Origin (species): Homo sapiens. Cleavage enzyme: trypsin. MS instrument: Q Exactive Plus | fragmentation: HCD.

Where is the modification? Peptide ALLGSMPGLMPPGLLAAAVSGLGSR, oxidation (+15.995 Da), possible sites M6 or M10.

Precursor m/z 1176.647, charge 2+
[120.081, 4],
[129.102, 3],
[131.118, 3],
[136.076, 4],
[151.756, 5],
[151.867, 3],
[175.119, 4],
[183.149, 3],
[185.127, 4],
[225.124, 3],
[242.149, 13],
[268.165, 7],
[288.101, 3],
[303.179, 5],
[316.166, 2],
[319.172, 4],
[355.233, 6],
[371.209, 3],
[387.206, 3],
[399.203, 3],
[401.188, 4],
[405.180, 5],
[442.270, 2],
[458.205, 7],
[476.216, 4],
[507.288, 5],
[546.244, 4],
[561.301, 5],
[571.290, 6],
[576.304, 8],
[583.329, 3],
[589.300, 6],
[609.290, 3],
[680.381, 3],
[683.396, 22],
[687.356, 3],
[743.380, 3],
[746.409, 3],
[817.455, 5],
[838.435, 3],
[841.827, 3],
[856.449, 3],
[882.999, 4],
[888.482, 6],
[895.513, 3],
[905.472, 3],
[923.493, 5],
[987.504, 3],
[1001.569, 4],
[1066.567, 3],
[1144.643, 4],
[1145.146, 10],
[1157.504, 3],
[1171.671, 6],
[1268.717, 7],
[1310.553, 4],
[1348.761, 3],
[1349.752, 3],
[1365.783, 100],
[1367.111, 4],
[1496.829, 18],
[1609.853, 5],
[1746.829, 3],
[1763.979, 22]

The residue carrying it is M6: ALLGSM[+15.9949]PGLMPPGLLAAAVSGLGSR. Judged by b(6) at 589.300, y(16) at 1496.829 and y(19) at 1763.979, the fit is to M6 and not to M10.

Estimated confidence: very strong
Matched peaks: 175.119 -> y(1); 319.172 -> y(3); 576.304 -> y(6); 746.409 -> y(8); 817.455 -> y(9); 888.482 -> y(10); 1001.569 -> y(11); 1171.671 -> y(13); 1268.717 -> y(14); 1365.783 -> y(15); 683.396 -> y(15)++; 1496.829 -> y(16); 1763.979 -> y(19); 185.127 -> b(2); 355.233 -> b(4); 442.270 -> b(5); 589.300 -> b(6); 743.380 -> b(8); 856.449 -> b(9); 987.504 -> b(10); 1348.761 -> y(15)-NH3; 571.290 -> b(6)-H2O; 838.435 -> b(9)-H2O; 1144.643 -> precursor-CH4SO++; 242.149 -> int. AAV; 268.165 -> int. PGL; 399.203 -> int. PGLM; 405.180 -> int. LGSM[+15.9949]; 1145.146 -> precursor-CH4SO++ iso1